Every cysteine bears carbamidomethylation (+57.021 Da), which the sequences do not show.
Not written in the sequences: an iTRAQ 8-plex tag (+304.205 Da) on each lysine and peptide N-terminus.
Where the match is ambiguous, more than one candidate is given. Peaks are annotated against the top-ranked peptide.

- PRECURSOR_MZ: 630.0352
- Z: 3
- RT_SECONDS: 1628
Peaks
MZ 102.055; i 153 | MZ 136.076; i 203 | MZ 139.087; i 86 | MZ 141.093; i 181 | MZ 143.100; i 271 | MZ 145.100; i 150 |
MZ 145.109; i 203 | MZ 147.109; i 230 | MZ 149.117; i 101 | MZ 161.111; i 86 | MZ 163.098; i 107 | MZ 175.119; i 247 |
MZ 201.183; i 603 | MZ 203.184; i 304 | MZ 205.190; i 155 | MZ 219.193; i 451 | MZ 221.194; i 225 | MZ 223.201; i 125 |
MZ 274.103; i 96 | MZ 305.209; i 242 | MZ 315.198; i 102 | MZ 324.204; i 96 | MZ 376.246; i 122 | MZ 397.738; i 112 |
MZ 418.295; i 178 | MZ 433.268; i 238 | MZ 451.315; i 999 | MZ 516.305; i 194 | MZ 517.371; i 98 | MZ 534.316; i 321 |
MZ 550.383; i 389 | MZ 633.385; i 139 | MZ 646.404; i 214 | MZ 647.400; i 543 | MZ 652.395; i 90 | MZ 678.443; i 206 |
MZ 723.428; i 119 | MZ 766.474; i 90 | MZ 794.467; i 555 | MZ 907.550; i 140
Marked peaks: [(451.315, "y1+"), (550.383, "y2+"), (678.443, "y4+"), (433.268, "b1+"), (534.316, "b2+"), (647.400, "b3+"), (794.467, "b4+"), (907.550, "b5+"), (516.305, "b2-H2O+"), (766.474, "a4+"), (274.103, "internal SEG"), (102.055, "Imm-E"), (305.209, "tag ion")]
Top hit: QTLFISSEGAVK (confidence 99%)
Mods: only the fixed ones
Matched intensity: 45%
Taxon: Microcystis aeruginosa

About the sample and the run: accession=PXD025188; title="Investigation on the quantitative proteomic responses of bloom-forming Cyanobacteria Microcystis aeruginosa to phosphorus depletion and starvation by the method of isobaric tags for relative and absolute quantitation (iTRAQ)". Source species: Microcystis aeruginosa. Sample conditions: strain: FACHB-905; material: cells; medium: BG-11 with varied phosphorus; time: 7 days; mixed conditions: phosphorus 5.4 mg/L (2 replicates), 0.054 mg/L (3 replicates), 0 mg/L (3 replicates); fraction: SCX fraction 5. Protein cleavage by trypsin. Peptides were fragmented with HCD and the spectra were recorded on Q Exactive HF.